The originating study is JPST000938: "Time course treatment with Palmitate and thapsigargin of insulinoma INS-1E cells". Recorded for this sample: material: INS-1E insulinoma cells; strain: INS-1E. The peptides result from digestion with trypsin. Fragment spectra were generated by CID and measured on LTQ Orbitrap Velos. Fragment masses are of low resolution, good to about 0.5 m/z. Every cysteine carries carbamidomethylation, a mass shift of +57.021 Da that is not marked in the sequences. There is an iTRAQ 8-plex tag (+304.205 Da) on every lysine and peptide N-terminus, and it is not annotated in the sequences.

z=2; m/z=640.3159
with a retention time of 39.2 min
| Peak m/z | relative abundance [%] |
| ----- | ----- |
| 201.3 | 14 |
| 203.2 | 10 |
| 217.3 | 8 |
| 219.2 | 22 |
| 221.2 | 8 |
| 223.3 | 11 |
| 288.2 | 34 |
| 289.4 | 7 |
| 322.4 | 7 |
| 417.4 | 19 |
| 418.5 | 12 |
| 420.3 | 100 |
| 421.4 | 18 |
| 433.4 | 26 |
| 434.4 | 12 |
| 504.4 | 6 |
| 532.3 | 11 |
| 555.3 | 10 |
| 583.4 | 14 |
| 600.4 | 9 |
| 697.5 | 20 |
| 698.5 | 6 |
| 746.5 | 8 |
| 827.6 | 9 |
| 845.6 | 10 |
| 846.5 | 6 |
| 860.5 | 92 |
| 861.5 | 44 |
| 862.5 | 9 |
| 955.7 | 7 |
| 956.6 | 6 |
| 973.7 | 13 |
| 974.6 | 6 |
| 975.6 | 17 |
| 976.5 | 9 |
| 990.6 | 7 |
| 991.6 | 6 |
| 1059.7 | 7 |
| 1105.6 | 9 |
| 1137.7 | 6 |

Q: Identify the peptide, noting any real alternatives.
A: DYPFYDR 0.99

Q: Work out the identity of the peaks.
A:
b_1: 420.3
b_1 isotope: 421.4
a_2: 555.3
b_2: 583.4
y_4: 600.4
y_5: 697.5
y_5 isotope: 698.5
b_4: 827.6
y_6: 860.5
y_6 isotope: 861.5
b_5: 990.6
b_6: 1105.6

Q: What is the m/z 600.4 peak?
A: It is y_4 at m/z 600.4: the last 4 residues (FYDR), charge 1+.

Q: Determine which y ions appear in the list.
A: y4, y5 and y6.

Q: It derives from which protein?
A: RNA-binding protein 15 (Rbm15, M0R3Z8, Rattus norvegicus), residues 331 to 337.

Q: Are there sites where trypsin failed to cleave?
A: There are none.